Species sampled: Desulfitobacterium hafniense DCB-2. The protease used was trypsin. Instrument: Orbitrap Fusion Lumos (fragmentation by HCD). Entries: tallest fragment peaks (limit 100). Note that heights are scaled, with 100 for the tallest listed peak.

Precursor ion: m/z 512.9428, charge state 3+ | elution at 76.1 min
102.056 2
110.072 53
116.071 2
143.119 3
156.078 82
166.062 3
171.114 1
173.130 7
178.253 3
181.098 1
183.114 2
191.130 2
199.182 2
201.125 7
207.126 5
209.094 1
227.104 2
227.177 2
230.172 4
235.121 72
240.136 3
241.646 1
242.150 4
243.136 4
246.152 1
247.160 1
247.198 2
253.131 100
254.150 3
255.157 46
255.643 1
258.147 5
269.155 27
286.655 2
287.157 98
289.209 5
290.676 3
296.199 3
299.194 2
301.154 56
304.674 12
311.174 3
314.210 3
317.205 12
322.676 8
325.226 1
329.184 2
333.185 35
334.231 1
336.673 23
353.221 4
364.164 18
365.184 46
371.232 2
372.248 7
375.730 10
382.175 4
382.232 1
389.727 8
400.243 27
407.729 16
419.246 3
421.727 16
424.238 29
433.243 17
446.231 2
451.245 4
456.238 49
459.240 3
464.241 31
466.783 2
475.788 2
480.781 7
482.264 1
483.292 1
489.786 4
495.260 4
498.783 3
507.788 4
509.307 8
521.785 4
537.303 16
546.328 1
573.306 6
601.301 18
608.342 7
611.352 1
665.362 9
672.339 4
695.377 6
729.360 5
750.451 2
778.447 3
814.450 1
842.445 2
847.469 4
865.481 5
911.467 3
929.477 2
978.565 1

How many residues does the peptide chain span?
It contains 12 residues.

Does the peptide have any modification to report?
Yes. The peptide carries the following: a TMT 6/10/11-plex tag on the N-terminus and oxidation on M2.

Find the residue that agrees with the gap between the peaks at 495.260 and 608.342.
Observed difference: 113.082. Matching residue: leucine or isoleucine (L/I). Residue mass: 113.084.

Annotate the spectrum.
253.131 y2; 156.078 y1; 235.121 y2-H2O; 301.154 b3 2+; 110.072 imm(H); 456.238 b7-H2O 2+; 365.184 b5 2+; 464.241 b2; 424.238 y8-H2O 2+; 400.243 b2-CH4SO; 336.673 b4 2+; 601.301 b3; 364.164 y3-H2O; 433.243 y8 2+; 537.303 b3-CH4SO; 421.727 b6 2+; 304.674 y5 2+; 317.205 b1; 665.362 b5-CH4SO; 201.125 int(LS); 608.342 y5; 173.130 int(LS-CO); 573.306 a3; 695.377 y6; 729.360 b5; 865.481 y8; 289.209 a1; 258.147 int(GLS); 382.175 y3; 495.260 y4; 243.136 int(LE); 230.172 tag ion; 847.469 y8-H2O; 672.339 b4; 521.785 b8 2+; 242.150 int(AGL); 314.210 int(LSL); 240.136 int(GLS-H2O); 296.199 int(LSL-H2O); 143.119 int(GL-CO); 911.467 b7-H2O; 778.447 b6-CH4SO; 371.232 int(GLSL); 102.056 imm(E); 199.182 int(LL-CO); 842.445 b6; 929.477 b7; 227.177 int(LL); 329.184 int(AGLS); 446.231 b2-H2O; 227.104 int(EP); 183.114 int(LS-H2O); 171.114 int(GL); 209.094 int(EP-H2O); 978.565 b8-CH4SO; 814.450 a6

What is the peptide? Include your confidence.
[TMT6plex]-SM[Oxidation]HAGLSLLEPH
Est. probability: 0.99

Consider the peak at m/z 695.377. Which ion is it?
Identity of m/z 695.377: y6 - the last 6 residues (SLLEPH), charge 1+.